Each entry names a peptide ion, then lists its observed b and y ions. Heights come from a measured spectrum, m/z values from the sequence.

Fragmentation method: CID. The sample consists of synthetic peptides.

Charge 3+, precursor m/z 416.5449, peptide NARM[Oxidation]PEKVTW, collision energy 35
171.598 1 b3^2+
186.087 8 b2
205.097 21 y1
245.116 14 b4^2+
267.158 1 y4^2+
293.642 1 b5^2+
306.145 5 y2
331.679 1 y5^2+
342.188 3 b3
358.163 5 b6^2+
380.205 15 y6^2+
405.213 100 y3
422.211 1 b7^2+
453.723 3 y7^2+
471.745 10 b8^2+
489.224 7 b4
522.269 40 b9^2+
531.774 63 y8^2+
533.308 13 y4
567.292 20 y9^2+
586.277 1 b5
662.351 1 y5
715.319 2 b6
759.404 9 y6
843.414 1 b7
906.439 1 y7

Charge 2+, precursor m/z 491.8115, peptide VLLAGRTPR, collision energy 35
175.119 28 y1
213.160 100 b2
265.164 3 y4^2+
272.172 38 y2
293.675 8 y5^2+
326.244 38 b3
329.193 37 y6^2+
356.229 5 b7^2+
373.219 36 y3
385.735 86 y7^2+
397.281 7 b4
404.756 3 b8^2+
442.277 68 y8^2+
454.302 5 b5
529.320 4 y4
586.342 31 y5
610.404 35 b6
657.379 42 y6
711.451 34 b7
770.463 44 y7
808.504 17 b8
883.547 3 y8

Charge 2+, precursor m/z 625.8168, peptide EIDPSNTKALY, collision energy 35
182.081 20 y1
243.134 7 b2
295.165 18 y2
358.161 14 b3
366.202 4 y3
398.714 1 y7^2+
443.219 1 b8^2+
447.240 50 y8^2+
455.214 1 b4
478.738 12 b9^2+
494.297 14 y4
504.753 38 y9^2+
535.280 79 b10^2+
542.246 4 b5
561.295 1 y10^2+
595.345 18 y5
656.289 7 b6
709.388 10 y6
757.336 7 b7
796.420 4 y7
885.431 6 b8
893.473 100 y8
956.468 34 b9
1008.500 56 y9
1069.552 65 b10

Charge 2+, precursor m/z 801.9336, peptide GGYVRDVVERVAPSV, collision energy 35
278.114 8 b3
302.171 32 y3
373.208 8 y4
374.193 1 b7^2+
377.182 5 b4
379.214 1 y7^2+
423.727 1 b8^2+
472.277 3 y5
478.282 1 y9^2+
488.248 3 b9^2+
533.283 22 b5
566.299 91 b10^2+
613.846 15 y11^2+
615.833 32 b11^2+
628.378 76 y6
648.310 89 b6
651.352 87 b12^2+
663.380 8 y12^2+
699.878 10 b13^2+
743.394 63 b14^2+
744.912 13 y13^2+
747.378 15 b7
757.420 25 y7
773.423 6 y14^2+
846.447 31 b8
856.489 44 y8
955.557 100 y9
975.489 93 b9
1070.584 75 y10
1131.591 2 b10
1226.685 1 y11
1230.659 1 b11
1301.696 1 b12
1488.817 1 y13